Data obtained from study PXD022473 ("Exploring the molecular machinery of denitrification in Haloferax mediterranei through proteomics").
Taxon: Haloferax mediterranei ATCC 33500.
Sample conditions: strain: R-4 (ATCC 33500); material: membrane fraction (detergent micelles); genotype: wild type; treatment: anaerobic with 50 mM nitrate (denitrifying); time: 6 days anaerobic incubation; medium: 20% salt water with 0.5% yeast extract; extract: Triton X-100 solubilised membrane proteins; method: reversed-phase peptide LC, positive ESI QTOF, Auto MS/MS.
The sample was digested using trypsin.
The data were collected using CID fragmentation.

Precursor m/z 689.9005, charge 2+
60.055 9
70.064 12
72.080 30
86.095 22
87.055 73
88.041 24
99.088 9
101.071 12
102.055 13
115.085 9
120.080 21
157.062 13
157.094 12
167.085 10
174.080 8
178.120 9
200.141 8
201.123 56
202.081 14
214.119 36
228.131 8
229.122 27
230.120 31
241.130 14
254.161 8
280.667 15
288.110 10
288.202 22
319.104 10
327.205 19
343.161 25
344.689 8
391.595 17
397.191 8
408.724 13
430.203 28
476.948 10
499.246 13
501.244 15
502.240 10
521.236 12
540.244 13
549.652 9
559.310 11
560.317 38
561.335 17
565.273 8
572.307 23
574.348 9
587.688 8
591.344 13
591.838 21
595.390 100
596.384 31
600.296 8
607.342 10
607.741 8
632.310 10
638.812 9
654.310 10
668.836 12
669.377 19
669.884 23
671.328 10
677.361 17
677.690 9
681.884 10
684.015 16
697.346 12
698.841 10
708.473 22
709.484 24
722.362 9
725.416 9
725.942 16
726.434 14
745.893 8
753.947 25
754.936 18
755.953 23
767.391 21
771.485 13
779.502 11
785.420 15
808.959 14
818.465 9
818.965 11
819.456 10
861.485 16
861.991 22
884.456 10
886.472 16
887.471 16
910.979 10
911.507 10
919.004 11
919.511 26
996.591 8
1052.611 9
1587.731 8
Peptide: VNIGDTAIPPLLR
Certainty: probable
PTMs: none | Theoretical neutral mass: 1377.7980 Da | Explained intensity: 26% | Cleavages seen: 7 of 12 | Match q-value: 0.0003 | Organism: Haloferax mediterranei | Neutral mass: 1377.786 Da
Fragment assignments:
70.064 → P immonium
72.080 → V immonium
86.095 → L/I immonium
87.055 → N immonium
214.119 → b2
288.202 → y2
327.205 → b3
499.246 → b5
574.348 → y11-H2O^2
595.390 → y5
600.296 → b6
654.310 → b7-NH3
671.328 → b7
708.473 → y6
767.391 → b8-NH3
779.502 → y7
1052.611 → y10